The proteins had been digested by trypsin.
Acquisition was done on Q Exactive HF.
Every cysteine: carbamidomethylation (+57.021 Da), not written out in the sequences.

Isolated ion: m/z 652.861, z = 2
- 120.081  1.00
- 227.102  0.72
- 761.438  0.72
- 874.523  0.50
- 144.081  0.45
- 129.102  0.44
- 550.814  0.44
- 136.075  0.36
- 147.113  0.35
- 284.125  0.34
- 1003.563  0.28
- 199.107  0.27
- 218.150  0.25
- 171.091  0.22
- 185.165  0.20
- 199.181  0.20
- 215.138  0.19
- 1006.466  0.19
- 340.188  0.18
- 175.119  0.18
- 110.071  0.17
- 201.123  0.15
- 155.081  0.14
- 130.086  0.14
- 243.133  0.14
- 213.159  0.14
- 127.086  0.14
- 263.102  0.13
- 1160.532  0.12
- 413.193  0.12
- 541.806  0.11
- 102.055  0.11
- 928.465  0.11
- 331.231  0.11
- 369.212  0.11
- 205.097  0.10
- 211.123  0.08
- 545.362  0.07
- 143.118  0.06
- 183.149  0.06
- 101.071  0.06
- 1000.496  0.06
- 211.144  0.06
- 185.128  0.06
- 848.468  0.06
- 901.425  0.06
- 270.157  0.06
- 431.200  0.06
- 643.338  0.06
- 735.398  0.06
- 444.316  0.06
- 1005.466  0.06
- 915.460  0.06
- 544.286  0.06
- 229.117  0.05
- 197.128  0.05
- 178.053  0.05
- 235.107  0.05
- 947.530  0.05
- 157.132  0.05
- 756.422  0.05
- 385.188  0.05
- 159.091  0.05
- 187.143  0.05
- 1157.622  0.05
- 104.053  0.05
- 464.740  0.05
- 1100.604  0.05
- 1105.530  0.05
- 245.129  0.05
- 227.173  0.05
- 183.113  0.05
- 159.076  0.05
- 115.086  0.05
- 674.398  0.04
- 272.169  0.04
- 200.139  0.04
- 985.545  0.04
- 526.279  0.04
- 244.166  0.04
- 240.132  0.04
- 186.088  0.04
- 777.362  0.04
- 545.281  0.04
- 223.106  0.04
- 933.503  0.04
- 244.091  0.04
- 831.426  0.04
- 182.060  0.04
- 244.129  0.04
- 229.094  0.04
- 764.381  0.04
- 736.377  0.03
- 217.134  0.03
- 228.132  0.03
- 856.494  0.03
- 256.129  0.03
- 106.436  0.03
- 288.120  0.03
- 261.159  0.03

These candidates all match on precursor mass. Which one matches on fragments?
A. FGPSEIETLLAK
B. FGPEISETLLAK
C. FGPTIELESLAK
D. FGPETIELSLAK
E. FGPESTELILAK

Answer: B
Matched b and y ions stand at 11 for A, 15 for B, 8 for C, 10 for D and 11 for E.

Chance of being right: 99%
Identified fragments:
imm E 102.06
imm F 120.08
y1-H2O 129.10
y1-NH3 130.09
y1 147.11
y2-H2O 200.14
y2-NH3 201.12
b2 205.10
y2 218.15
GPE internal 284.13
y3 331.23
PEI internal 340.19
b4 431.20
y4 444.32
y10-H2O++ 541.81
b5 544.29
y5 545.36
y10++ 550.81
y6 674.40
y7 761.44
y8 874.52
y9-H2O 985.55
y9 1003.56
y10 1100.60
y11 1157.62